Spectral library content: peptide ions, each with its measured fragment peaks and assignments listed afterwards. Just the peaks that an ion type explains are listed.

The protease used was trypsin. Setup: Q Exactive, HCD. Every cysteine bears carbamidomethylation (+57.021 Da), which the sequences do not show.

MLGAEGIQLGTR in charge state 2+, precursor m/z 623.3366
175.119	34 "y(1)"
217.137	91 "a(2)"
245.132	9 "b(2)"
302.153	22 "b(3)"
333.187	10 "y(3)"
446.270	12 "y(4)"
574.331	20 "y(5)"
744.436	44 "y(7)"
873.483	31 "y(8)"
944.512	12 "y(9)"
1001.539	100 "y(10)"
Chance of being right: 0.99